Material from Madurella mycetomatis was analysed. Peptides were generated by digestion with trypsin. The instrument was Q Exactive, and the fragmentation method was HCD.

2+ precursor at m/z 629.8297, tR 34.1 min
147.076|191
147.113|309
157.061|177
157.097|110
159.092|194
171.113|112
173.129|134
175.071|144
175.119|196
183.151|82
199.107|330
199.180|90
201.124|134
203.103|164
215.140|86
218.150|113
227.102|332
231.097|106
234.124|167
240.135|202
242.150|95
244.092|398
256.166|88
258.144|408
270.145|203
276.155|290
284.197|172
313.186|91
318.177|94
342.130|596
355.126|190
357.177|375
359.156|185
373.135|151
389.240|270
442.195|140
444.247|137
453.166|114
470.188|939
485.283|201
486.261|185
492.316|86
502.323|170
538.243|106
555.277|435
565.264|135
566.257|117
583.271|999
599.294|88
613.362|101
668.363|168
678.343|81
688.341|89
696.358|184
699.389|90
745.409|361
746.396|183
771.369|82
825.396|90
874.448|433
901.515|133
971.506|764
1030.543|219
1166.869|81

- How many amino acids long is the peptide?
  The peptide is 11 residues long.

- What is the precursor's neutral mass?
  1257.645 Da, found by subtracting 1.00728 from the m/z and multiplying the difference by 2.

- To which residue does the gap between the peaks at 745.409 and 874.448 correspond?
  The residue matching the gap of 129.039 is glutamate (E), residue mass 129.043.

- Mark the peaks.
  147.113 -> y1 +K | 276.155 -> y2 +E | 389.240 -> y3 +I | 502.323 -> y4 +L | 745.409 -> y6 +DQ | 874.448 -> y7 +E | 971.506 -> y8 +P | 486.261 -> y8²⁺ | 175.071 -> b2 +SS | 258.144 -> y2-H2O | 157.061 -> b2-H2O | 270.145 -> b3-H2O | 147.076 -> a2 | 342.130 -> int. PED | 355.126 -> int. EDQ-H2O | 357.177 -> int. DQL | 373.135 -> int. EDQ | 470.188 -> int. PEDQ | 583.271 -> int. PEDQL | 696.358 -> int. PEDQLI

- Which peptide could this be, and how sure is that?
  SSLPEDQLIEK (99%)

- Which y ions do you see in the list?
  y1, y2, y3, y4, y6, y7 and y8.

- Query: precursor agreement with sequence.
  That is an error of -0.3 ppm, since the calculated m/z is 629.8299.

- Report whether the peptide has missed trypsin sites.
  No missed cleavages.